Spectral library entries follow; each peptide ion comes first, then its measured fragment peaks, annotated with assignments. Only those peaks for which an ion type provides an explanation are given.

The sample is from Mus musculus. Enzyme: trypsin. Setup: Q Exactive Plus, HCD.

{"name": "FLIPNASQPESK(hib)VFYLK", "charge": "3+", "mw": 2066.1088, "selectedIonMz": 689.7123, "masses": [101.0708, 120.0810, 129.1020, 130.0862, 136.0757, 147.1132, 199.1083, 212.1035, 216.1000, 227.1034, 233.1656, 247.1446, 260.1963, 261.1606, 283.1413, 302.1726, 311.1388, 370.1727, 401.2419, 410.2086, 423.2624, 498.2348, 528.2699, 570.3310, 585.3354, 598.8358, 599.3431, 627.3329, 669.4004, 774.4018, 883.5320, 1099.6046, 1196.6621], "heights": [15, 76, 16, 20, 21, 33, 24, 69, 8, 21, 100, 8, 19, 99, 67, 12, 13, 18, 11, 10, 17, 23, 20, 36, 8, 18, 26, 22, 28, 12, 9, 14, 45], "annotation": ["imm. Q", "imm. F", "y1-H2O", "y1-NH3", "imm. Y", "y1", "internal PE-CO", "internal PN", "internal SQ", "internal PE", "a2", "internal VF", "y2", "b2", "internal PNA", "internal SK(hib)", "internal FY", "internal PNAS", "internal SK(hib)V", "internal VFY", "y3", "internal PNASQ", "internal PESK(hib)", "y4", "b5", "y9^2", "y9^2 isotope", "internal PESK(hib)V", "y5", "internal PESK(hib)VF", "y6", "y8", "y9"]}
Assignment confidence: probable

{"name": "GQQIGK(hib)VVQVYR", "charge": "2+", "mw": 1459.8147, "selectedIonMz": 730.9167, "masses": [101.0713, 136.0762, 158.0929, 169.0611, 175.1194, 186.0879, 214.1557, 228.1352, 242.1501, 257.1256, 272.1622, 286.1520, 297.1198, 299.1728, 314.1467, 321.1565, 327.2050, 338.1822, 371.2283, 385.2466, 399.2343, 410.2054, 427.2343, 437.2508, 470.3017, 548.2844, 565.3118, 664.3802, 763.4493, 977.5826, 1034.6022, 1147.6871, 1275.7474], "heights": [17, 2, 3, 13, 14, 30, 9, 4, 3, 2, 6, 2, 17, 3, 27, 4, 3, 10, 5, 3, 2, 2, 2, 7, 2, 2, 14, 24, 30, 13, 100, 34, 14], "annotation": ["imm. Q", "imm. Y", "a2", "b2-NH3", "y1", "b2", "internal QI-CO", "internal VQ", "internal QI", "internal QQ", "internal GK(hib)", "a3", "b3-NH3", "internal QIG", "b3", "y2-NH3", "internal VVQ", "y2", "internal GK(hib)V", "internal IGK(hib)", "b7^2", "b4-NH3", "b4", "y3", "internal GK(hib)VV", "y4-NH3", "y4", "y5", "y6", "y7", "y8", "y9", "y10"]}
Assignment confidence: probable